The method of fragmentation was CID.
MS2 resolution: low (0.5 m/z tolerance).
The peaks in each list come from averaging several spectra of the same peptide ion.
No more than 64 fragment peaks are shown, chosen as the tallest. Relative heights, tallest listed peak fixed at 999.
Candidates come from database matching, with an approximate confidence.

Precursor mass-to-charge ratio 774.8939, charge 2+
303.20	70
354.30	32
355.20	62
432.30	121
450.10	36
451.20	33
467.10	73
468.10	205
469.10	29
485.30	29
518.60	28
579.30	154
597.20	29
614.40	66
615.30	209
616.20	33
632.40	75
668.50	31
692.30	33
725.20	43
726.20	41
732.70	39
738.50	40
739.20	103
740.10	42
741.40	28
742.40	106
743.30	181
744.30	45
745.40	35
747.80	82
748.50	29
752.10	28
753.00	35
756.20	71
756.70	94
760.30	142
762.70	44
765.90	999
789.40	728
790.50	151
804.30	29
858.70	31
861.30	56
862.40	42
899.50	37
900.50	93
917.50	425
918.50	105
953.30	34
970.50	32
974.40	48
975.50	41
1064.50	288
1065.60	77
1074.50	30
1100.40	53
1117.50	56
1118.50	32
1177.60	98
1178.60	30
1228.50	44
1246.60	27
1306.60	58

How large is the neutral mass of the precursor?
1547.773 Da, where the mass equals 2 times (m/z − 1.00728).

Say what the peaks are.
303.20 -> y2, 354.30 -> b3-H2O, 355.20 -> b3-NH3, 432.30 -> y3, 468.10 -> b4-NH3, 469.10 -> b4-NH3 isotope, 485.30 -> b4, 579.30 -> y4, 614.40 -> b5-H2O, 615.30 -> b5-NH3, 616.20 -> b5-NH3 isotope, 632.40 -> b5, 692.30 -> y5, 742.40 -> b6-H2O, 743.30 -> b6-NH3, 744.30 -> b6-NH3 isotope, 760.30 -> b6, 765.90 -> precursor-H2O 2+, 789.40 -> y6, 790.50 -> y6 isotope, 899.50 -> y7-H2O, 900.50 -> y7-NH3, 917.50 -> y7, 918.50 -> y7 isotope, 970.50 -> b8, 1064.50 -> y8, 1065.60 -> y8 isotope, 1117.50 -> b9, 1118.50 -> b9 isotope, 1177.60 -> y9, 1178.60 -> y9 isotope, 1246.60 -> b10, 1306.60 -> y10

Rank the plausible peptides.
QNELFQPLFEQR, high, 99%

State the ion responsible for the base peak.
The peak at m/z 765.90 is assigned to precursor-H2O 2+, which represents the whole peptide after loss of water.

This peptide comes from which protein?
Putative nucleosome assembly protein C36B7.08c (SPBC36B7.08c, Q9HGN2), residues 28 to 39.